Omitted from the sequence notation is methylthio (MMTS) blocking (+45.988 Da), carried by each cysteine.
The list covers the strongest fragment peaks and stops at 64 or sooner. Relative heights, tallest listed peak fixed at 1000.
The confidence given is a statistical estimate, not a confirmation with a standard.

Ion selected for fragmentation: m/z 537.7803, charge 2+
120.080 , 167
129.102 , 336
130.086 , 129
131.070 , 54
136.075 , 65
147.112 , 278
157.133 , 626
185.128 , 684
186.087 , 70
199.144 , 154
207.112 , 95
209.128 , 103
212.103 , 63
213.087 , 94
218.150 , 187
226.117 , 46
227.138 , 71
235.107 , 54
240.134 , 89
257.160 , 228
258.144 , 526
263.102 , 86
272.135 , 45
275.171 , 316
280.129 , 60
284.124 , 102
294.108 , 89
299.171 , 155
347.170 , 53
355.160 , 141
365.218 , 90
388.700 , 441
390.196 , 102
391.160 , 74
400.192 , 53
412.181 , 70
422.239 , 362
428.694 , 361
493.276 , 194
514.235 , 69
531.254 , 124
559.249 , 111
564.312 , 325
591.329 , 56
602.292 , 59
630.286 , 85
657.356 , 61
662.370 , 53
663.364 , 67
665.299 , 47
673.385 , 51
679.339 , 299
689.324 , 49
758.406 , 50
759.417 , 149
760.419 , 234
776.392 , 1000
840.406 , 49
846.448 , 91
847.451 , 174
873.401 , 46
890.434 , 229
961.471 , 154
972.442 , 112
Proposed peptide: LANPDAAGFAK - very strong, 99%
Modified residues: none; Calculated monoisotopic mass: 1073.5506 Da; Share of listed intensity explained: 60%; Bonds covered: 10 of 10; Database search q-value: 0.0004; Peptide ends: one end was not made by the enzyme
Annotated peaks:
y8+ 776.39
b2+ 185.13
a2+ 157.13
y8++ 388.70
y4+ 422.24
y1-H2O+ 129.10
y6+ 564.31
y7+ 679.34
y1+ 147.11
y9+ 890.43
y5+ 493.28
y2+ 218.15
immonium F 120.08
b3+ 299.17
y10+ 961.47
int PDAA 355.16
y1-NH3+ 130.09
int PDAAGF 559.25
int PDA 284.12
int PD 213.09
y3+ 365.22
int AN 186.09
int PDAAG 412.18
int NP 212.10
int AAGF 347.17
y9-NH3+ 873.40

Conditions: The material is from Marchantia polymorpha. Proteolytic enzyme: trypsin. Instrument and fragmentation method: Orbitrap Exploris 480, HCD.